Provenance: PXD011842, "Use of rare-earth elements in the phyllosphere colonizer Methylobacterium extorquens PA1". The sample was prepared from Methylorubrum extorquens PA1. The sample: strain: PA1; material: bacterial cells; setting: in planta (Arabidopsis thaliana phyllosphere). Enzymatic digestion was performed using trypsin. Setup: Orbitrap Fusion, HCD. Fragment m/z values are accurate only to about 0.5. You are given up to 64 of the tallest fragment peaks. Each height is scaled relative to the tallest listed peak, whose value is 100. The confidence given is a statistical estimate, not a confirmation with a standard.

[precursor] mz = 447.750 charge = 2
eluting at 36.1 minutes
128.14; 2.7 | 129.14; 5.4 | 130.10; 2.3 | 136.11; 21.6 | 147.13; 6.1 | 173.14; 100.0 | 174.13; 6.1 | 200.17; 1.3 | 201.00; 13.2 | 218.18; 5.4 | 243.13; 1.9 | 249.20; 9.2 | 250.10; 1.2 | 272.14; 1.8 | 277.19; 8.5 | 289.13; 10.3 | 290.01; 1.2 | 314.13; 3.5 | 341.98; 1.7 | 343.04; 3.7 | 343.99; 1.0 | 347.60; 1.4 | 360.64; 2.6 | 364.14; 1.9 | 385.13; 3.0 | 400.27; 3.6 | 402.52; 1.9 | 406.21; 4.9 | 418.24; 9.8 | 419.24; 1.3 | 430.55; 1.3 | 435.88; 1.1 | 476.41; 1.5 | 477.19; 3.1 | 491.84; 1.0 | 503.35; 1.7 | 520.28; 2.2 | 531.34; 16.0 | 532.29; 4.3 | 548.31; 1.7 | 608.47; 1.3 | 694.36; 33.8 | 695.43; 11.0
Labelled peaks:
y1-H2O	129.14
imm Y	136.11
y1	147.13
a2	173.14
y2	218.18
y3	289.13
y4-H2O	400.27
y4	418.24
y4 iso1	419.24
b4	477.19
y5	531.34
y5 iso1	532.29
y6	694.36
y6 iso1	695.43
Best candidate: SLYLEAAK
How sure: 99%
Modified residues: none; Elemental formula: C41H67N9O13; Explained intensity: 73%; Bonds covered: 6 of 7; Source protein: Bacterioferritin (bfr, A0A1S1P7U4); Measured neutral mass: 893.485 Da